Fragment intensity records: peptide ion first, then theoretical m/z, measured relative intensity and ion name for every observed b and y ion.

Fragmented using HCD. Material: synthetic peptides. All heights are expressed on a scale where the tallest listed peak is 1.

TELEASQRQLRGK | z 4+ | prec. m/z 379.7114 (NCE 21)
BEGIN PEAKS
231.0975 0.230 b2
348.5405 0.060 y9+++
379.2432 0.140 y6++
391.5547 0.050 y10+++
429.2494 0.780 y11+++
443.2725 0.030 y7++
472.2635 0.040 y12+++
486.7885 0.170 y8++
522.3071 1.000 y9++
586.8284 0.700 y10++
643.3704 0.020 y11++
END PEAKS

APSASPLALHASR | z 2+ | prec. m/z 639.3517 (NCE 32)
BEGIN PEAKS
169.0972 0.260 b2
175.1190 0.070 y1
256.1292 0.210 b3
262.1510 0.040 y2
327.1663 0.100 b4
333.1881 0.080 y3
414.1983 0.160 b5
432.7561 0.190 y8++
470.2470 0.210 y4
476.2722 0.100 y9++
511.7907 0.030 y10++
555.3067 0.060 y11++
583.3311 0.140 y5
603.8331 0.260 y12++
624.3351 0.030 b7
654.3682 0.150 y6
695.3723 0.020 b8
767.4523 0.080 y7
864.5050 1.000 y8
945.5153 0.010 b10
951.5370 0.390 y9
1022.5742 0.140 y10
1109.6062 0.350 y11
1206.6589 0.010 y12
END PEAKS

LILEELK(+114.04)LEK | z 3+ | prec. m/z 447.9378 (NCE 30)
BEGIN PEAKS
147.1128 0.380 y1
227.1754 0.850 b2
276.1554 0.290 y2
316.1923 0.020 y4++
340.2595 0.070 b3
372.7343 0.050 y5++
389.2395 0.570 y3
437.2556 0.010 y6++
469.3021 0.110 b4
558.3190 0.290 y8++
598.3447 0.170 b5
614.8610 0.040 y9++
631.3774 0.640 y4
711.4287 0.030 b6
744.4614 0.410 y5
873.5040 1.000 y6
953.5666 0.010 b7
1002.5466 0.710 y7
1115.6306 0.090 y8
END PEAKS

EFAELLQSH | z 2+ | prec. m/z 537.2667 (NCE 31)
BEGIN PEAKS
156.0768 1.000 y1
243.1088 0.550 y2
277.1183 0.130 b2
348.1554 0.070 b3
371.1674 0.230 y3
484.2514 0.460 y4
597.3355 0.520 y5
726.3781 0.240 y6
797.4152 0.410 y7
END PEAKS

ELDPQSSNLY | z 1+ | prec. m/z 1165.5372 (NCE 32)
BEGIN PEAKS
182.0812 0.040 y1
358.1609 0.460 b3
409.2082 0.120 y3
455.2137 0.080 b4
583.2722 0.460 y5
670.3043 0.420 b6
711.3308 0.120 y6
757.3363 0.340 b7
808.3835 1.000 y7
871.3792 0.300 b8
923.4105 0.020 y8
984.4633 0.200 b9
END PEAKS

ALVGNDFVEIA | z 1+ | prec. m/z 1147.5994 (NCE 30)
BEGIN PEAKS
185.1284 0.843 b2
284.1969 0.486 b3
455.2613 0.357 b5
570.2882 0.657 b6
717.3566 1.000 b7
816.4250 0.343 b8
945.4677 0.614 b9
END PEAKS

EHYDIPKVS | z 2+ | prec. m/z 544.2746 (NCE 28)
BEGIN PEAKS
106.0499 0.030 y1
205.1183 0.320 y2
267.1088 0.880 b2
333.2133 0.070 y3
378.1716 0.030 b6++
430.1721 0.250 b3
430.2660 0.720 y4
442.2191 0.180 b7++
479.7533 0.270 y8++
491.7533 0.580 b8++
543.3501 0.180 y5
545.1990 0.360 b4
658.2831 1.000 b5
658.3770 0.110 y6
755.3359 0.180 b6
821.4404 0.670 y7
883.4308 0.230 b7
END PEAKS

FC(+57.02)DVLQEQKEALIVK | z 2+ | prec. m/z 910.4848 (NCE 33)
BEGIN PEAKS
147.1128 0.300 y1
246.1812 0.460 y2
308.1064 0.330 b2
359.2653 0.180 y3
423.1333 1.000 b3
472.3493 0.090 y4
522.2017 0.320 b4
543.3865 0.100 y5
593.3455 0.030 y10++
635.2858 0.120 b5
639.2952 0.090 b10++
649.8876 0.060 y11++
672.4291 0.080 y6
674.8137 0.100 b11++
731.3558 0.040 b12++
756.9352 0.070 y13++
763.3444 0.080 b6
800.5240 0.100 y7
836.9506 0.080 y14++
837.4320 0.080 b14++
892.3869 0.090 b7
928.5826 0.130 y8
1020.4455 0.060 b8
1057.6252 0.220 y9
1185.6837 0.260 y10
1277.5830 0.060 b10
1298.7678 0.240 y11
1348.6201 0.140 b11
1397.8362 0.050 y12
1461.7042 0.150 b12
1512.8632 0.080 y13
END PEAKS

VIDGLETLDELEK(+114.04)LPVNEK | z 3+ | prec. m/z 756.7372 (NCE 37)
BEGIN PEAKS
147.1128 0.050 y1
213.1598 0.150 b2
276.1554 0.050 y2
328.1867 0.040 b3
385.2082 0.060 b4
390.1983 0.250 y3
489.2667 0.050 y4
586.3195 1.000 y5
699.4036 0.210 y6
728.3825 0.020 b7
941.5414 0.070 y7
1070.5841 0.080 y8
1183.6681 0.050 y9
1312.7107 0.030 y10
1427.7377 0.060 y11
1540.8217 0.030 y12
1641.8694 0.020 y13
END PEAKS

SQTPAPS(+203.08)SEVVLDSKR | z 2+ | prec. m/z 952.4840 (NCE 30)
BEGIN PEAKS
175.1190 0.160 y1
216.0979 1.000 b2
317.1456 0.750 b3
390.2459 0.420 y3
485.2354 0.190 b5
505.2729 0.180 y4
618.3569 0.250 y5
717.4254 0.160 y6
794.4149 0.210 y13++
816.4938 0.160 y7
1032.5684 0.050 y9
1419.7325 0.300 y11
1587.8224 0.250 y13
END PEAKS

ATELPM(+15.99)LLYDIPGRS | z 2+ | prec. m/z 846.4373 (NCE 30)
BEGIN PEAKS
173.0921 0.040 b2
302.1347 0.020 b3
416.2252 0.020 y4
529.3093 1.000 y5
639.3315 0.030 y11++
659.3069 0.050 b6
695.8736 0.590 y12++
772.3909 0.060 b7
807.3995 0.010 y7
920.4836 0.650 y8
1033.5676 0.320 y9
1390.7399 0.100 y12
END PEAKS

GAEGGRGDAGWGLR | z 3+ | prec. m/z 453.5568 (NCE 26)
BEGIN PEAKS
129.0659 0.140 b2
175.1190 0.020 y1
258.1085 0.020 b3
266.1555 0.010 y4++
345.2245 0.150 y3
522.7703 0.060 y10++
531.3038 0.050 y4
551.2811 0.820 y11++
588.3253 0.060 y5
615.8024 1.000 y12++
659.3624 0.050 y6
700.3009 0.020 b8
771.3380 0.010 b9
828.3595 0.020 b10
831.4108 0.020 y8
END PEAKS